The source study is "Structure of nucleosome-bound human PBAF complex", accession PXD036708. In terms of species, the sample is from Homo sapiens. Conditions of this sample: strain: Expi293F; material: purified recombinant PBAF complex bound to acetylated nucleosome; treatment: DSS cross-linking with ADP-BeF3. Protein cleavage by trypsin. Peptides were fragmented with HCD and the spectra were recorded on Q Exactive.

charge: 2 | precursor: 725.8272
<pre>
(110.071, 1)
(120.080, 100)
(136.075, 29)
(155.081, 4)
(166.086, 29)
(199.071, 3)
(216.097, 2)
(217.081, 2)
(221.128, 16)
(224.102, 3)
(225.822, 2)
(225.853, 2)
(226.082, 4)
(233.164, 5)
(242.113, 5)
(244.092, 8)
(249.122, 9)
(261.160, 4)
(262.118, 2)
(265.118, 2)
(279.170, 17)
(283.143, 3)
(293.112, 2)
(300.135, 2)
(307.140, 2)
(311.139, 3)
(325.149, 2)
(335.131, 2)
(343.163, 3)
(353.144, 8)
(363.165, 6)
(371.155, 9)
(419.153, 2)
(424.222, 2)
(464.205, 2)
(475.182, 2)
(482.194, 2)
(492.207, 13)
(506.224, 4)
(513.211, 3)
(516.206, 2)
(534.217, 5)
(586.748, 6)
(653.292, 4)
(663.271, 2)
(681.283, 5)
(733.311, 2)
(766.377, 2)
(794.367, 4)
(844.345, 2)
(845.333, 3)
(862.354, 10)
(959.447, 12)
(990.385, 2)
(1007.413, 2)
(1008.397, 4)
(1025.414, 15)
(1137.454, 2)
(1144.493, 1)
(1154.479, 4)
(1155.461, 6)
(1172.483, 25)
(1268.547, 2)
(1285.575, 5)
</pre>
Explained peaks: immonium F (120.080) | immonium Y (136.075) | y1 (166.086) | b10 (1172.483) | y2 (279.170) | a2 (221.128) | b9 (1025.414) | b4 (492.207) | y8 (959.447) | b8 (862.354) | int. EPGS (371.155) | b2 (249.122) | int. NE (244.092) | b10-NH3 (1155.461) | b3 (363.165) | b11 (1285.575) | int. PGSEYF (681.283) | int. PGS (242.113) | int. PGSEY (534.217) | b9-NH3 (1008.397) | int. PG (155.081) | int. NE-H2O (226.082) | y2-H2O (261.160) | b10-H2O (1154.479) | int. PGS-H2O (224.102) | b8-NH3 (845.333) | int. YF-CO (283.143) | int. SE-H2O (199.071) | int. YF (311.139) | b9-H2O (1007.413) | int. FN (262.118) | b7 (733.311) | b4-NH3 (475.182) | int. NE-CO (216.097) | int. SE (217.081) | b8-H2O (844.345) | b11-NH3 (1268.547) | int. EY (293.112) | int. YFI (424.222) | int. EY-CO (265.118) | a10 (1144.493)
Proposed peptide: TFNEPGSEYFIF
Confidence: near certain, 99%
PTMs: none | Error: -3.7 ppm | Matched intensity: 86% | Cleavages seen: 8 of 11 | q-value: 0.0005 | Protein: SWI/SNF-related matrix-associated actin-dependent regulator of chromatin subfamily A member 4 (SMARCA4, P51532) | Location: 1141-1152 | Protein's organism: Homo sapiens | Termini: one end was not made by the enzyme